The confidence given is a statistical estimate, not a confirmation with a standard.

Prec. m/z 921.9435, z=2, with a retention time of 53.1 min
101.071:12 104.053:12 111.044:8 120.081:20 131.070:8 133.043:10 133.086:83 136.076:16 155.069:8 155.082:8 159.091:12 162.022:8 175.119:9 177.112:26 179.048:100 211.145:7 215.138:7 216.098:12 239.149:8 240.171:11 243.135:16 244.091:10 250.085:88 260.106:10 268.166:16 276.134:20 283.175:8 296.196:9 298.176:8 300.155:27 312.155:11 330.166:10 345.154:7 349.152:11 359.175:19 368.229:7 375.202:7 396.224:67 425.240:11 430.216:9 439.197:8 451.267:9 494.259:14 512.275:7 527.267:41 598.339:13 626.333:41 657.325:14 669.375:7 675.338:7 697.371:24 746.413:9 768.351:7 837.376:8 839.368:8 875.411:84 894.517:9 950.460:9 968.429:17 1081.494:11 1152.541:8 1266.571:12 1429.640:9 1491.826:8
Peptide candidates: {"LESYFQSIPGIQMVAC[Carbamidomethyl]": 0.90}
Modified residues: carbamidomethylation on C16
Elemental formula: C82H127N19O25S2
Error: +1.8 ppm
Explained intensity: 54%
Bond coverage: 7 of 15
Neutral mass: 1841.872 Da
Peaks accounted for:
101.071 12 Q immonium
104.053 12 M immonium
111.044 8 ?
120.081 20 F immonium
131.070 8 ?
133.043 10 C(cam) immonium
133.086 83 ?
136.076 16 Y immonium
155.069 8 ?
155.082 8 ?
159.091 12 ?
162.022 8 ?
175.119 9 ?
177.112 26 ?
179.048 100 y1
211.145 7 ?
215.138 7 a2
216.098 12 ?
239.149 8 ?
240.171 11 ?
243.135 16 b2
244.091 10 ?
250.085 88 y2
260.106 10 ?
268.166 16 int. IPG
276.134 20 ?
283.175 8 ?
296.196 9 ?
298.176 8 int. SIP
300.155 27 ?
312.155 11 b3-H2O
330.166 10 b3
345.154 7 ?
349.152 11 y3
359.175 19 int. QMV
368.229 7 ?
375.202 7 ?
396.224 67 int. PGIQ
425.240 11 ?
430.216 9 ?
439.197 8 int. YFQ
451.267 9 ?
494.259 14 ?
512.275 7 ?
527.267 41 int. PGIQM
598.339 13 ?
626.333 41 int. PGIQMV
657.325 14 ?
669.375 7 ?
675.338 7 ?
697.371 24 ?
746.413 9 ?
768.351 7 b6
837.376 8 b7-H2O
839.368 8 ?
875.411 84 y8
894.517 9 ?
950.460 9 b8-H2O
968.429 17 ?
1081.494 11 ?
1152.541 8 ?
1266.571 12 ?
1429.640 9 ?
1491.826 8 ?

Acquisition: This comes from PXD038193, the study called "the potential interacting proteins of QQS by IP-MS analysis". This one is from Arabidopsis thaliana. Sample details: material: anthers; time: flower stage 12-15; genotype: QQS overexpression (35S:QQS-Flag); extract: anti-FLAG immunoprecipitation. The proteins had been digested by trypsin. Instrument: LTQ (fragmentation by HCD).